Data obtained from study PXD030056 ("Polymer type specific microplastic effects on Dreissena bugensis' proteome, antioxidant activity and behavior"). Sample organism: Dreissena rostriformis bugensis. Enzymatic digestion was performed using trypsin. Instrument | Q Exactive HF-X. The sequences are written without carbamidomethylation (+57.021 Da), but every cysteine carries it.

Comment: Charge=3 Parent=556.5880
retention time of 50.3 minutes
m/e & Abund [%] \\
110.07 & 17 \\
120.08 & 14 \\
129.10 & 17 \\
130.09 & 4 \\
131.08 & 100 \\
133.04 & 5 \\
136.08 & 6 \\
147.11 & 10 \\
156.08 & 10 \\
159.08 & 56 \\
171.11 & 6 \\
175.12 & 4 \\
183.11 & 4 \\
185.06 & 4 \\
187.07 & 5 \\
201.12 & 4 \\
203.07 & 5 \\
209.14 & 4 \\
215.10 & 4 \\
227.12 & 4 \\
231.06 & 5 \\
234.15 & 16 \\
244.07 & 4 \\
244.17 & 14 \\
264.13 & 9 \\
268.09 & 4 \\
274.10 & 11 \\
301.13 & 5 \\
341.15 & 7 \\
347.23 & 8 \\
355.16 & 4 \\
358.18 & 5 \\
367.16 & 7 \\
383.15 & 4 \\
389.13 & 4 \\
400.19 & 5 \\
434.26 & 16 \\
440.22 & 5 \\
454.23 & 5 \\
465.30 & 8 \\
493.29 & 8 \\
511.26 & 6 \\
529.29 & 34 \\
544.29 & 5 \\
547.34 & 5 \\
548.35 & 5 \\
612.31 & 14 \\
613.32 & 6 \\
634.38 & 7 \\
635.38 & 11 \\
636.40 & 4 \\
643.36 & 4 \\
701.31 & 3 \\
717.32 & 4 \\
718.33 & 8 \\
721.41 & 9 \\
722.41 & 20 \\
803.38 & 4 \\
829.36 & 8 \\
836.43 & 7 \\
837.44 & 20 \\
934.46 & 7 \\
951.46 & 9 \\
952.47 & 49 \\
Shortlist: {"DNKDGTFSCVYHPK": 0.90}
Molecular formula: C72H106N20O24S | Precursor error: +0.7 ppm | Explained intensity: 17% | Backbone bonds with an ion: 6 of 13 | Protein: Uncharacterized protein (DPMN_118122, A0A9D4JN80) | Protein positions: 500-513 | Order not fixed by the main ion series: D1-K3, D4-S8, Y11-H12
Fragment assignments:
147.11,y(1)
244.17,y(2)
544.29,y(4)
643.36,y(5)
803.38,y(6)
358.18,b(3)
129.10,y(1)-H2O
130.09,y(1)-NH3
264.13,y(4)-NH3++
110.07,imm H
120.08,imm F
133.04,imm C(cam)
136.08,imm Y